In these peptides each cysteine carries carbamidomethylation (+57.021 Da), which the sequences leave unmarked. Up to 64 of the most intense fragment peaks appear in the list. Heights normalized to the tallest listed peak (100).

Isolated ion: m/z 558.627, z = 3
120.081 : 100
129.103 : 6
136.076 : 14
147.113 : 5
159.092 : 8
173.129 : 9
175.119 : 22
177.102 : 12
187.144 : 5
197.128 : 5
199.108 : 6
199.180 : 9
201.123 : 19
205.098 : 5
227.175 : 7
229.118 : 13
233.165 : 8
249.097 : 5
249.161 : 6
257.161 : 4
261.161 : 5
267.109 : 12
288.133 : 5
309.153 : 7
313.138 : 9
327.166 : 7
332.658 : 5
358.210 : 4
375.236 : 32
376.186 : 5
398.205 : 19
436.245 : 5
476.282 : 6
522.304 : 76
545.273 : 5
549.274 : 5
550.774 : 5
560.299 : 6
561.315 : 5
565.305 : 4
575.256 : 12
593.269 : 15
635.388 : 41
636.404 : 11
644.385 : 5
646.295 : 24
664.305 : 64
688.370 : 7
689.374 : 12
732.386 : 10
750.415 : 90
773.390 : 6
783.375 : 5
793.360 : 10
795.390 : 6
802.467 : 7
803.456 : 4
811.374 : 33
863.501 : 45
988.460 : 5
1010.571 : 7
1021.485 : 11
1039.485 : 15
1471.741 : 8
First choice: EHPTQAFLDLFTVR
Posterior probability: 99%
PTMs: none
Elemental formula: C77H116N20O22
Intensity explained: 77%
Bonds covered: 9 of 13
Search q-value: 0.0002
Protein: Pyrimidine-specific carbamoyl phosphate synthase-aspartate carbamoyl transferase (SMACR_00930, A0A8S8ZWV7)
Protein positions: 1657-1670
Protein's organism: Sordaria macrospora
Precursor neutral mass: 1672.859 Da
Peak labels:
- 120.08: immonium F
- 173.13: int. TV-CO
- 175.12: y1
- 199.11: int. PT
- 201.12: int. TV
- 229.12: int. LD
- 233.17: int. FL-CO
- 249.10: b2-H2O
- 257.16: y2-NH3
- 261.16: int. FL
- 267.11: b2
- 288.13: b5-H2O(2+)
- 327.17: int. PTQ
- 332.66: b6(2+)
- 358.21: y3-NH3
- 375.24: y3
- 376.19: int. FLD
- 398.21: int. PTQA
- 522.30: y4
- 545.27: int. PTQAF
- 575.26: b5-H2O
- 593.27: b5
- 635.39: y5
- 646.30: b6-H2O
- 664.31: b6
- 750.42: y6
- 783.38: a7
- 793.36: b7-H2O
- 811.37: b7
- 863.50: y7
- 1010.57: y8
- 1021.49: b9-H2O
- 1039.49: b9

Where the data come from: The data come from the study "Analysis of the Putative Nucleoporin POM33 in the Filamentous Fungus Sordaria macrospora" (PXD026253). Source species: Sordaria macrospora. Conditions of this sample: material: mycelium; medium: biomalt maize medium (BMM), liquid; time: 3 days growth; extract: anti-TagRFP-T pulldown, in-gel tryptic digest. The protease here was trypsin. The mass spectrometer used for acquisition was Q Exactive HF. Fragment m/z values are singly charged equivalents where a charge could be assigned, and as recorded otherwise.